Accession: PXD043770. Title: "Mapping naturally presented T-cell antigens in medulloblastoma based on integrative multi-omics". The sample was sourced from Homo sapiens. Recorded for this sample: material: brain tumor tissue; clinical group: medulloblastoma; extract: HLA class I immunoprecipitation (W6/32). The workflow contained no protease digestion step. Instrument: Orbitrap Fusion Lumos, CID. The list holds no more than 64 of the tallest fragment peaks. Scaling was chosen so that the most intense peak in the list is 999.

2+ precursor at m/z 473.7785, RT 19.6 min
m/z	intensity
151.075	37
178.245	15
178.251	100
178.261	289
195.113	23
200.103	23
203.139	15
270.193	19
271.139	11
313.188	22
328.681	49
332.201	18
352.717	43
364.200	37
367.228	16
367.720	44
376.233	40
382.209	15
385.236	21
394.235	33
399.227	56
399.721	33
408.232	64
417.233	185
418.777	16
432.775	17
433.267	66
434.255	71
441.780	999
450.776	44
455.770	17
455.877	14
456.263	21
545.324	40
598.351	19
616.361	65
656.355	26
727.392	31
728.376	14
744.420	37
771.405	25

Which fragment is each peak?
203.139 -> y(2) | 270.193 -> b(2) | 271.139 -> AQA internal | 313.188 -> y(3)-H2O | 364.200 -> b(6)-NH3^2 | 399.227 -> b(7)-H2O^2 | 399.721 -> b(7)-NH3^2 | 408.232 -> b(7)^2 | 417.233 -> b(3) | 441.780 -> prec-CH4SO^2 | 545.324 -> b(4) | 598.351 -> b(5)-H2O | 616.361 -> b(5) | 727.392 -> b(6)-NH3 | 744.420 -> b(6)

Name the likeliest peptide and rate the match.
RIM[Oxidation]KAQAL
Match confidence: 0.99
Also possible: none close

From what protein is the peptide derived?
Putative heat shock protein HSP 90-alpha A4 (HSP90AA4P, Q58FG1), residues 300 to 307 (shared; other genes: 2).

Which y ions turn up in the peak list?
y2.

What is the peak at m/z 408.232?
The signal at m/z 408.232 is annotated b(7)^2: the first 7 residues (RIMKAQA), charge 2+.

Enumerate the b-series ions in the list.
b2, b3, b4, b5, b6 and b7.